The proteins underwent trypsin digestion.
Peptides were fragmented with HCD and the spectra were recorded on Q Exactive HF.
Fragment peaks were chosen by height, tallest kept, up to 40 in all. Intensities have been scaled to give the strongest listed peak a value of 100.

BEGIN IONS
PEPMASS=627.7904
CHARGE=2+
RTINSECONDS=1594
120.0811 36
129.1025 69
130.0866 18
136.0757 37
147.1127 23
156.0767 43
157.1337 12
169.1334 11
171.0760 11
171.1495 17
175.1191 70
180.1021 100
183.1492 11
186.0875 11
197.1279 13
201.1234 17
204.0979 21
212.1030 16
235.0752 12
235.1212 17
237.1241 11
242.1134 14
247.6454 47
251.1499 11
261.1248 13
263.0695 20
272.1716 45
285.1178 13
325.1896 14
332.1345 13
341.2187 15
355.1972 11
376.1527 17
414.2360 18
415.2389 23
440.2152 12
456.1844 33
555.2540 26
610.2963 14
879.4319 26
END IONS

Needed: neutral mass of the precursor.
1253.566 Da, where the mass equals 2 times (m/z − 1.00728).

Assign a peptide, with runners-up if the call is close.
IM[Oxidation]DPNIVGNEH - high, 99%

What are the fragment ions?
y(1) = 156.0767 | b(2)-CH4SO = 197.1279 | b(2) = 261.1248 | y(2) = 285.1178 | b(3) = 376.1527 | y(8)^2+ = 440.2152 | y(4) = 456.1844 | y(5) = 555.2540 | y(8) = 879.4319

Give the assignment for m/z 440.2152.
The annotation at m/z 440.2152 is y(8)^2+, which stands for the last 8 residues (PNIVGNEH), charge 2+.

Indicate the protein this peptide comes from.
ATP synthase F(1) complex catalytic subunit beta, mitochondrial (Atp5f1b, P56480), residues 407 to 417.